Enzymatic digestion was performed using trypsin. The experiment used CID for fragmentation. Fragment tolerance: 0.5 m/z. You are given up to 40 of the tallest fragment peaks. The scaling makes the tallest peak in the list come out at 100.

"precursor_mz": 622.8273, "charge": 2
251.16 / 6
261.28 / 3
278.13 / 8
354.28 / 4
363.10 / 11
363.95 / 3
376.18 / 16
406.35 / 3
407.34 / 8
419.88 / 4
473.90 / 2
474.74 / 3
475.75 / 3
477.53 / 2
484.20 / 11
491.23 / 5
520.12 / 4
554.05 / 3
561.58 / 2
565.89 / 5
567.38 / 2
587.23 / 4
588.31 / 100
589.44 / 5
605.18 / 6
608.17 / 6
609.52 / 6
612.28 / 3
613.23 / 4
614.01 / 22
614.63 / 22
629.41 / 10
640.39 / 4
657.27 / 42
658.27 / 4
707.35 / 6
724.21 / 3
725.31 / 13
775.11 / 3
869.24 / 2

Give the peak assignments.
376.18: y1
491.23: y2
588.31: y3
725.31: y4
363.10: y4²⁺
484.20: y6²⁺
565.89: y7²⁺
278.13: b2
520.12: b4
657.27: b5
869.24: b7
707.35: y4-H2O
614.01: precursor-H2O²⁺
614.63: precursor-NH3²⁺
589.44: y3 M+1
658.27: b5 M+1

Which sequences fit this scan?
NYELHPDK(tmt)
Estimated probability: 0.99

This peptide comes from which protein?
Cathepsin D (Ctsd, P18242, Mus musculus), residues 344 to 351 (other genes whose proteins hold it: 1).